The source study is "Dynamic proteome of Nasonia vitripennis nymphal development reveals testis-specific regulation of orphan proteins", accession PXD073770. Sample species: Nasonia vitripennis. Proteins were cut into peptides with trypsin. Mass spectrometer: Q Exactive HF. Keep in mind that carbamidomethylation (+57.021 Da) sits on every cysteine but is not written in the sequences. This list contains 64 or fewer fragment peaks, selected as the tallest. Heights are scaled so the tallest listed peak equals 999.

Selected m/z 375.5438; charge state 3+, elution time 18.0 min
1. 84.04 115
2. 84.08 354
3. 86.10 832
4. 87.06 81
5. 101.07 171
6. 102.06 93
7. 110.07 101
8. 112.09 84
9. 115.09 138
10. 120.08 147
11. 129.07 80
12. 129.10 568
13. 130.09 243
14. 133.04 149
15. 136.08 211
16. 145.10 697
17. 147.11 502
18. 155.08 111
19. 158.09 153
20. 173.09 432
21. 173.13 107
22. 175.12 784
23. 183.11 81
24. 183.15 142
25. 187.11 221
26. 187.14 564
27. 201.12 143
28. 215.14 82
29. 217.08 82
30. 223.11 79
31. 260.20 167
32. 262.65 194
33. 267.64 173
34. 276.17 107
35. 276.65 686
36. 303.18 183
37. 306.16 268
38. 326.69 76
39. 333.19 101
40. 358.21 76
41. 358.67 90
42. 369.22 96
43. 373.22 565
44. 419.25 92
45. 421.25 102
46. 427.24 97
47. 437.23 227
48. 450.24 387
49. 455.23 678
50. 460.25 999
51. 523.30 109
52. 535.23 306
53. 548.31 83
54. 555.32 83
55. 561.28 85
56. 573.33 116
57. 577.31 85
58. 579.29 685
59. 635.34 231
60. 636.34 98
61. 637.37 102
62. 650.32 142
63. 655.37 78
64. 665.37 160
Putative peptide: GRPGSPLSPTR - secure
Molecular formula: C47H81N17O15
Share of listed intensity explained: 40%
From protein: Lamin Dm0 (100122279, A0A7M7GAW3)
Location: 35-45
Peak assignments: y1 (175.12); y2 (276.17); y3 (373.22); y3++ (187.11); y4 (460.25); y5 (573.33); b5 (455.23); b6++ (276.65); b7 (665.37); b7++ (333.19); y1-NH3 (158.09); y5-H2O (555.32); y6-H2O++ (326.69); b5-H2O (437.23); b6-H2O++ (267.64); a5 (427.24); L/I immonium (86.10); R-NH3 immonium (112.09)